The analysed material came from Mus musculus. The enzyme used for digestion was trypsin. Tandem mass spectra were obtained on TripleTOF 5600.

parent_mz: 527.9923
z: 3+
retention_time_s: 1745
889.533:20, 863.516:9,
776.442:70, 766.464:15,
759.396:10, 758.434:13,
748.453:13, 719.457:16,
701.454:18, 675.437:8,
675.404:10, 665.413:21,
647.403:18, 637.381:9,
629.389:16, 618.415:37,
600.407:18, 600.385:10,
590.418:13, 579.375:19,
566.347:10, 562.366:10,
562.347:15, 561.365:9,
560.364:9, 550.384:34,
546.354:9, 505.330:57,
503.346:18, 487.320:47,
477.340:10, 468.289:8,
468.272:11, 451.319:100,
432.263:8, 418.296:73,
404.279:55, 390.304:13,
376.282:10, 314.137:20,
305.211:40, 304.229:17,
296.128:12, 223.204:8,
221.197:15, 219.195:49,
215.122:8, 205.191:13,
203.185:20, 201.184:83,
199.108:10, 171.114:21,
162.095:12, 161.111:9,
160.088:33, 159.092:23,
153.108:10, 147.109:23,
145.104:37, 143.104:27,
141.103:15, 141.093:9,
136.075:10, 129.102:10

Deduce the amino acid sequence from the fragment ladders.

The precursor's neutral mass is 1580.955 Da, given m/z 527.9923 and charge 3+.

Start at 19.018 (water plus a proton) and follow the y series from the C-terminus:
y1 451.319: +432.301 = K(+304.21)
y2 550.384: +99.065 = V
y3 665.413: +115.029 = D
y4 766.464: +101.051 = T
y5 863.516: +97.052 = P
MH+ minus the last y ion: 718.45 = a stretch that the mass alone does not identify

In the b series, reading runs from the N-terminus and begins at a proton (1.007):
b1 418.296: +417.289 = L/I with the terminal +304.21
b2 505.330: +87.034 = S
b3 618.415: +113.085 = L/I
b4 719.457: +101.042 = T

Sequence matched: [iTRAQ8plex]-LSLTPTDVK[iTRAQ8plex] (theoretical mass 1580.960 Da). Telling L from I takes more than these masses.

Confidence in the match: confident
What each peak is: 305.211 is intact tag | 314.137 is int. PTD | 390.304 is a1 | 418.296 is b1 | 432.263 is y5++ | 451.319 is y1 | 477.340 is a2 | 487.320 is b2-H2O | 505.330 is b2 | 550.384 is y2 | 590.418 is a3 | 600.407 is b3-H2O | 618.415 is b3 | 647.403 is y3-H2O | 665.413 is y3 | 701.454 is b4-H2O | 719.457 is b4 | 748.453 is y4-H2O | 766.464 is y4 | 863.516 is y5